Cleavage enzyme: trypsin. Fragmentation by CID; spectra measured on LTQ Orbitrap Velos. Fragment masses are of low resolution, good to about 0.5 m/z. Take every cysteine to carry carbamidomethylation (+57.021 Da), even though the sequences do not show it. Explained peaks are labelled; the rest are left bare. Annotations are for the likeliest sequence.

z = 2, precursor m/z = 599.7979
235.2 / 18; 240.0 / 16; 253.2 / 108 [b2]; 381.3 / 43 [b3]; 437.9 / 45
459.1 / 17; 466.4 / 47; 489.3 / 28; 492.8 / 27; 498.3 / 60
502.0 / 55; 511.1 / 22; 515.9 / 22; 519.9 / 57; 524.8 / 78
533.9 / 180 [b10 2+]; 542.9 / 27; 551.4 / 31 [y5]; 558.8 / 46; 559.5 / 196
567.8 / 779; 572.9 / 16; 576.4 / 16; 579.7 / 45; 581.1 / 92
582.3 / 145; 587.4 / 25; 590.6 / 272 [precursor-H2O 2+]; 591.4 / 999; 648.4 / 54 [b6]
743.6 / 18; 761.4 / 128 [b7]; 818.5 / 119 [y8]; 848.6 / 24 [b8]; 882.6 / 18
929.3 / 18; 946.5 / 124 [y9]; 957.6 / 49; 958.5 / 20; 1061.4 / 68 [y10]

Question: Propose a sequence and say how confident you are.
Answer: HDKPGLLSM[+15.9949]AN
Confidence in the match: 0.99

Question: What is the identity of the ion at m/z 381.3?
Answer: What appears at m/z 381.3 is b3, namely the first 3 residues (HDK), charge 1+.